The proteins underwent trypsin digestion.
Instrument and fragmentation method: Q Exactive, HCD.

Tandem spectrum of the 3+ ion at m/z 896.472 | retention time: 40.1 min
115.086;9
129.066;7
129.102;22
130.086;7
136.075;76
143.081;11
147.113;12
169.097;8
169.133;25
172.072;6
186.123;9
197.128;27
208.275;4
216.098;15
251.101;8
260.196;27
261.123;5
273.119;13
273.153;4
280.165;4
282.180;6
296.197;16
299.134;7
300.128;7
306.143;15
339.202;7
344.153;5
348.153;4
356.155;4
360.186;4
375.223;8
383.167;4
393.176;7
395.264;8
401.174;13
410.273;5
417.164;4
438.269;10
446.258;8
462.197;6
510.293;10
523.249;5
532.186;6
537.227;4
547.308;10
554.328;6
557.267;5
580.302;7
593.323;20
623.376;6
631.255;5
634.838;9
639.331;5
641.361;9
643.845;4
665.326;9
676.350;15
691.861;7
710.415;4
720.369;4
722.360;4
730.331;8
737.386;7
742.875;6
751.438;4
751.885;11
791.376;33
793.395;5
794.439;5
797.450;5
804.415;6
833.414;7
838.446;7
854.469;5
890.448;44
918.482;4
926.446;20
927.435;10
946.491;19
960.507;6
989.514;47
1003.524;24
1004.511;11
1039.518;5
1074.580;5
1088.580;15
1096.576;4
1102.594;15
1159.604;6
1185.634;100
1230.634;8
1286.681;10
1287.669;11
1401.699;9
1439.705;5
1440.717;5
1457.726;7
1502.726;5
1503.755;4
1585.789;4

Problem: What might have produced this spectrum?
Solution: AAYSSGKPAIGVGAGNTPVVVDETADIK - very high, 99%

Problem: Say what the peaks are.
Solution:
a2: 115.086
internal GA: 129.066
y1-H2O: 129.102
y1-NH3: 130.086
Y immonium: 136.075
b2: 143.081
y1: 147.113
internal PA: 169.097
internal PV-CO: 169.133
internal GN: 172.072
internal GK: 186.123
internal PV: 197.128
internal NT: 216.098
internal YS: 251.101
y2: 260.196
internal GNT: 273.119
internal SGK: 273.153
internal PAI: 282.180
internal PVV: 296.197
internal GAGN: 300.128
b3: 306.143
internal PAIG: 339.202
internal AGNT: 344.153
internal SSGK: 360.186
y3: 375.223
b4: 393.176
internal PVVV: 395.264
internal KPAI: 410.273
internal PAIGV: 438.269
y4: 446.258
b5-H2O: 462.197
internal PVVVD: 510.293
b6: 537.227
y5: 547.308
b13++: 580.302
y11++: 593.323
y12-H2O++: 634.838
internal PVVVDE: 639.331
y12++: 643.845
b7: 665.326
y6: 676.350
y13-H2O++: 691.861
y14-H2O++: 720.369
b17-H2O++: 742.875
b17++: 751.885
y7: 791.376
y16++: 793.395
b9: 833.414
y8: 890.448
b10: 946.491
y9: 989.514
b11: 1003.524
y10: 1088.580
b12: 1102.594
b13: 1159.604
y11: 1185.634
b14: 1230.634
y12: 1286.681
b15: 1287.669
b16: 1401.699
y14-NH3: 1440.717
y14: 1457.726
y16: 1585.789

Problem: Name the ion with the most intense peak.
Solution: That's y11 at m/z 1185.634, in other words the last 11 residues (PVVVDETADIK), charge 1+.

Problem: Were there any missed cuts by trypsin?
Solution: No missed sites.